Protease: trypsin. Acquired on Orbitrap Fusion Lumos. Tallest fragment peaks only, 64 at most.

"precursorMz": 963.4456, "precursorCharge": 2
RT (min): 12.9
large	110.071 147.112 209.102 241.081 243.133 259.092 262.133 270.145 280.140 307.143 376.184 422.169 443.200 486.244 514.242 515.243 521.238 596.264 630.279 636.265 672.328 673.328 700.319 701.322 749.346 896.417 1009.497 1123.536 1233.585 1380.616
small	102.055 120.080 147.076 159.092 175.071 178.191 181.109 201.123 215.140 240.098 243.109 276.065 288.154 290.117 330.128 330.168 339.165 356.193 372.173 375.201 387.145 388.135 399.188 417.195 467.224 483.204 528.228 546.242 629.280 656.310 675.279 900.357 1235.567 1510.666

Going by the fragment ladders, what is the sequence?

In neutral form, the 2+ precursor at m/z 963.4456 has a mass of 1924.877 Da.

Starting from water plus a proton (19.018), the y series reads from the C-terminus:
y1 147.112: +128.094 = K
y2 307.143: +160.031 = C(+57.02)
y3 422.169: +115.026 = D
y4 521.238: +99.069 = V
y5 636.265: +115.027 = D
y6 749.346: +113.081 = L/I
y7 896.417: +147.071 = F
y8 1009.497: +113.080 = L/I
y9 1123.536: +114.039 = N
Step from the final y ion to the whole peptide (MH+): 802.35 = a gap of unknown composition

Starting from a proton (1.007), the b series reads from the N-terminus:
b2 175.071: +174.064 = tentatively S + S
b3 288.154: +113.083 = L/I
b4 417.195: +129.041 = E
b5 546.242: +129.047 = E
b6 675.279: +129.037 = E

b 675.279 plus y 1123.536 differs from the neutral mass plus two protons by 128.08 = Q

Together the steps give [gap 174.064]LEEEQNLFLDVDC(+57.02)K, with each open stretch written as its mass. I and L are not distinguished.

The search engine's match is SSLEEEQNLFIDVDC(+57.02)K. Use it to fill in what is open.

SS accounts for the 174.064 gap (calc. 174.064).
The peptide's calculated mass is 1924.872 Da.

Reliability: very strong, 99%
Assignments: 102.055: E immonium; 120.080: F immonium; 147.076: a2+; 147.112: y1+; 175.071: b2+; 201.123: int SL; 215.140: int LE-CO; 241.081: int EE-H2O; 243.109: int QN; 243.133: int LE; 259.092: int EE; 270.145: b3-H2O+; 276.065: int DC(+57.02); 288.154: b3+; 290.117: y2-NH3+; 307.143: y2+; 330.128: int DVD; 356.193: int QNL; 372.173: int LEE; 375.201: int NLF; 376.184: int FID; 388.135: int EEE; 399.188: b4-H2O+; 417.195: b4+; 422.169: y3+; 521.238: y4+; 528.228: b5-H2O+; 546.242: b5+; 636.265: y5+; 675.279: b6+; 749.346: y6+; 896.417: y7+; 900.357: b8-NH3+; 1009.497: y8+; 1123.536: y9+; 1233.585: y10-H2O+